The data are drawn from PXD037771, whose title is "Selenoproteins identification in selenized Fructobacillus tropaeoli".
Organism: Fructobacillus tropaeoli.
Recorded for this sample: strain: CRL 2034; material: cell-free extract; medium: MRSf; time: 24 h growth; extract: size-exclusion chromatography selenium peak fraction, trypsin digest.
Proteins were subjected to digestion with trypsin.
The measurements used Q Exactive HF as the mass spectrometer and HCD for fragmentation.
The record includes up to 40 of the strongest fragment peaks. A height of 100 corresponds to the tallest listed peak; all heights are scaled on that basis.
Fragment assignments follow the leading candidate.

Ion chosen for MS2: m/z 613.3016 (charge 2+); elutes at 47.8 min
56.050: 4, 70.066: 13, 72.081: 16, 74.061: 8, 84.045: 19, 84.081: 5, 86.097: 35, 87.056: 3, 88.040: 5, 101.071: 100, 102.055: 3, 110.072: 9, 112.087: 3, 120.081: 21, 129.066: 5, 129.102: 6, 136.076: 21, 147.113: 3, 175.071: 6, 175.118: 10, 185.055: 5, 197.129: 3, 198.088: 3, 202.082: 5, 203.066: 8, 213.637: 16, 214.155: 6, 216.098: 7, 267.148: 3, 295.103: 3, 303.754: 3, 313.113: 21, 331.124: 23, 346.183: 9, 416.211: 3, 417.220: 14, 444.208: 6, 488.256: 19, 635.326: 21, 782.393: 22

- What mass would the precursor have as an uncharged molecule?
  The value is 1224.589 Da, the product of (m/z − 1.00728) and 2.

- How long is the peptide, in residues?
  11 residues.

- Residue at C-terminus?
  Residue: arginine (R).

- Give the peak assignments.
    84.05 imm. Q-NH3
  86.10 imm. L/I
  87.06 imm. N
  88.04 a1
  101.07 imm. Q
  112.09 imm. R-NH3
  120.08 imm. F
  129.07 internal-AG
  175.07 a2
  175.12 y1
  185.06 b2-H2O
  198.09 internal-SQ-H2O
  203.07 b2
  216.10 internal-SQ
  313.11 b3-H2O
  331.12 b3
  346.18 y3
  416.21 a4
  417.22 y4
  444.21 b4
  488.26 y5
  635.33 y6
  782.39 y7

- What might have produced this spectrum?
  DSQIFFAAGNR
Confidence in the match: secure
Other possibilities: none

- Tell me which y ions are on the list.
  y1, y3, y4, y5, y6 and y7.

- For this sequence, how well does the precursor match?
  Using the theoretical m/z of 613.3016, one obtains an error of -0.1 ppm.

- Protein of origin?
  Dihydropteroate synthase (R53137_KAKDMLNK_01159, A0ABN9Z079), residues 86 to 96 (shared; other genes: 1).